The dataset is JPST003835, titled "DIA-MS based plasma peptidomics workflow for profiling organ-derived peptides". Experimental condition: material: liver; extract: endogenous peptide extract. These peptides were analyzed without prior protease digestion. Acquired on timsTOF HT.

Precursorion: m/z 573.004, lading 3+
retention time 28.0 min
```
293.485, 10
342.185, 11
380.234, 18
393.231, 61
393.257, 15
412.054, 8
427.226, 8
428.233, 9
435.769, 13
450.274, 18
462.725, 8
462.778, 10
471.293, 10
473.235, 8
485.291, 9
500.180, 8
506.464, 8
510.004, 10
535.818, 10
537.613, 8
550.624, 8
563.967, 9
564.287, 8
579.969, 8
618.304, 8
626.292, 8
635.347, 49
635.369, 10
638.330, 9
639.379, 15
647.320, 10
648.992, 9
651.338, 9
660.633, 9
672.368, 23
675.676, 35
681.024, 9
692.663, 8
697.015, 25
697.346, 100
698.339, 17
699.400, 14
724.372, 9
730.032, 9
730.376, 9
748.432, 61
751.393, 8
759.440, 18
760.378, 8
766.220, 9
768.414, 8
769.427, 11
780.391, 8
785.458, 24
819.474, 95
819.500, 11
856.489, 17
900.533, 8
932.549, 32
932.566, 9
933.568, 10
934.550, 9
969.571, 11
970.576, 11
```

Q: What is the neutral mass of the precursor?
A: 1715.990 Da, where the mass equals 3 times (m/z − 1.00728).

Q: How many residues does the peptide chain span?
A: Peptide length = 15 residues.

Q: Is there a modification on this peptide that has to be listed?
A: No, none.

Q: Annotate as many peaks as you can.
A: y(3) = 393.257, y(5) = 635.347, y(6) = 748.432, y(7) = 819.474, y(8) = 932.549, y(13)^2+ = 759.440, b(6) = 672.368, b(7) = 785.458, b(7)^2+ = 393.231, b(9) = 969.571, b(9)^2+ = 485.291, b(7)-NH3 = 768.414, internal-SKQE = 473.235, b(9) 13C = 970.576

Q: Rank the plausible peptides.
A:
1. AKSKQEILAINQVFK: 0.99